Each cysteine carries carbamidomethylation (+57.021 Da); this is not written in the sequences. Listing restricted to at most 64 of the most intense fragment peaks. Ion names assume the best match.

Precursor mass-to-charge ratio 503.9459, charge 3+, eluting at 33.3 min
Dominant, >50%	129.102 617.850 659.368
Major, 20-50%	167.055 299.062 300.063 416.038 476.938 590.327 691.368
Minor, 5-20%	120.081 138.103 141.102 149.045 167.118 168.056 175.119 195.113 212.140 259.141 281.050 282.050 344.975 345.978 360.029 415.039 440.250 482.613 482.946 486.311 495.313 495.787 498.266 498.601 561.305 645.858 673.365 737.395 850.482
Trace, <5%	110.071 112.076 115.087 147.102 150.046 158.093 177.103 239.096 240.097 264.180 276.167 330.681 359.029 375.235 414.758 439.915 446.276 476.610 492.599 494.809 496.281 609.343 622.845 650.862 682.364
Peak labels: {"175.119": "y1+", "276.167": "y2+", "375.235": "y3+", "446.276": "y4+", "590.327": "y6+", "737.395": "y7+", "850.482": "y8+", "561.305": "y10++", "617.850": "y11++", "691.368": "y12++", "195.113": "b3++", "330.681": "b5++", "158.093": "y1-NH3+", "259.141": "y2-NH3+", "659.368": "y12-CH4SO++", "682.364": "y12-H2O++", "212.140": "b2-CH4SO+", "440.250": "b4-CH4SO+", "482.613": "precursor-CH4SO+++", "498.266": "precursor-NH3+++", "120.081": "imm F", "482.946": "precursor-CH4SO+++ 13C", "498.601": "precursor-NH3+++ 13C"}
Peptide: KM[+15.9949]IDRIFSGAVTR
How sure: confident
Modified residues: oxidation on M2
Formula: C65H112N20O19S
Precursor mass error: +1.7 ppm
Cleavages seen: 10 of 12
Source protein: Serine/threonine-protein phosphatase 2A regulatory subunit B'' subunit beta (PPP2R3B, Q9Y5P8)
Residues: 350-362
Residues whose order the peaks leave open: D4-R5, S8-G9

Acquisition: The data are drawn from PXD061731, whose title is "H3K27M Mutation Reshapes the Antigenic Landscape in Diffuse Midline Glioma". The sample comes from Homo sapiens. Sample details: strain: BT245; material: cells; genotype: H3K27M mutant (parental); health: diffuse midline glioma, H3K27-altered; treatment: untreated; medium: tumour stem medium; extract: HLA class I immunoprecipitation (W6/32). No enzymatic digestion preceded the measurement of these peptides. Acquired on Orbitrap Exploris 480 with HCD.